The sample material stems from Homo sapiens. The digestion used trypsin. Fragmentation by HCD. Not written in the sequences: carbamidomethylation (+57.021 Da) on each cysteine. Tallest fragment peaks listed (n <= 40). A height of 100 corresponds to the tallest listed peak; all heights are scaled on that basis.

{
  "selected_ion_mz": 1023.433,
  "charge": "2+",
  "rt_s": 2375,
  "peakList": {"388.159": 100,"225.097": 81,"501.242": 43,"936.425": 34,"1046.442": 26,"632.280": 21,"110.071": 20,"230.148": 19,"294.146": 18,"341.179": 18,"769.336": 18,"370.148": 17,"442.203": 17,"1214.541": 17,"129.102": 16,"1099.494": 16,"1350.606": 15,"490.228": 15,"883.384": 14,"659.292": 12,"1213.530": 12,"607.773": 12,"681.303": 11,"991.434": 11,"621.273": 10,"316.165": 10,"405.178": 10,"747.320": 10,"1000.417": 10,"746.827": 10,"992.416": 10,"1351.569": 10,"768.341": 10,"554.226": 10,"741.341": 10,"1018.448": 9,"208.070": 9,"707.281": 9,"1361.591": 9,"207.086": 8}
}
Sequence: SHYLMHNYPAFMMEM[Oxidation]K, very strong, 99%
Modifications: oxidation on M15
Chemical formula: C91H132N22O24S4
Bond coverage: 11 of 15
Protein match: Retrotransposon-derived protein PEG10 (PEG10, Q86TG7)
Position in protein: 140-155
Protein's organism: Homo sapiens
Observed mass: 2044.851 Da
Order taken from the database: S1-H2, P9-A10, M13-E14, M15-K16
Annotated peaks: 294.146 = y2, 554.226 = y4, 1000.417 = y8, 225.097 = b2, 388.159 = b3, 501.242 = b4, 632.280 = b5, 769.336 = b6, 883.384 = b7, 1046.442 = b8, 1214.541 = b10, 607.773 = b10++, 1361.591 = b11, 681.303 = b11++, 746.827 = b12++, 129.102 = y1-H2O, 230.148 = y2-CH4SO, 405.178 = y3-H2O, 490.228 = y4-CH4SO, 768.341 = y6-CH4SO, 936.425 = y8-CH4SO, 1213.530 = y10-CH4SO, 207.086 = b2-H2O, 370.148 = b3-H2O, 741.341 = a6, 1018.448 = a8, 991.434 = prec-CH4SO++, 316.165 = internal PAF, 707.281 = internal PAFMME, 110.071 = immonium H